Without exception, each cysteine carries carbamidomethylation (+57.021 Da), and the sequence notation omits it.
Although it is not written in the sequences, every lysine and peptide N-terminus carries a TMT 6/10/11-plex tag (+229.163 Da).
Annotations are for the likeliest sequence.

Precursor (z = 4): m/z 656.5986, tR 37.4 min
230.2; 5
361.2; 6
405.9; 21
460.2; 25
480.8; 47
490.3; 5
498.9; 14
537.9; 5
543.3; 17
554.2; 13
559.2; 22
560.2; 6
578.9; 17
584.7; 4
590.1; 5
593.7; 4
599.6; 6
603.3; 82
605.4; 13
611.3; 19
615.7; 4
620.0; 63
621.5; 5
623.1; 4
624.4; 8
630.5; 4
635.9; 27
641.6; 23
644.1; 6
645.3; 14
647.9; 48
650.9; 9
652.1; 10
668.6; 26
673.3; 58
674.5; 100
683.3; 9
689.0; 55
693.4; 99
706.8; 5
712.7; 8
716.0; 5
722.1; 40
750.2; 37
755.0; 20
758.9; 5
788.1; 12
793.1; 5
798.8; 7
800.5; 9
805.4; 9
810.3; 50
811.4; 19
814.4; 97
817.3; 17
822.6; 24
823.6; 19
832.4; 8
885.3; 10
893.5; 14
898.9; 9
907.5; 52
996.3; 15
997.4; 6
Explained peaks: 361.2: y3, 460.2: y4, 559.2: y5, 673.3: y6, 810.3: y7, 405.9: y7++, 996.3: y8, 498.9: y8++, 620.0: y10++, 832.4: y14++, 674.5: y15+++, 712.7: y16+++, 603.3: b4, 480.8: b5++, 578.9: b7++, 635.9: b8++, 693.4: b9++, 750.2: b10++, 814.4: b11++, 907.5: b12++, 689.0: b14+++, 722.1: b15+++, 817.3: b18+++, 805.4: b11-H2O++, 652.1: p-H2O++++, 560.2: y5 isotope, 811.4: y7 isotope, 997.4: y8 isotope
Candidate sequences:
#1 GNSDKPVNDNQWHNVVVSR - 99%
Calculated mass: 2622.3668 Da | Mass error: -0.6 ppm | Backbone bonds with an ion: 14 of 18 | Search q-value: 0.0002 | Neutral mass: 2622.365 Da | Residues whose order the peaks leave open: G1-S3, P6-V7, V17-S18

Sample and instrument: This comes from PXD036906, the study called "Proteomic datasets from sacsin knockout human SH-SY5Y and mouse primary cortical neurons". The sample was taken from Mus musculus. The peptides result from digestion with trypsin. Note that fragmentation was by CID. Low-resolution MS/MS; allow 0.5 m/z on fragment masses.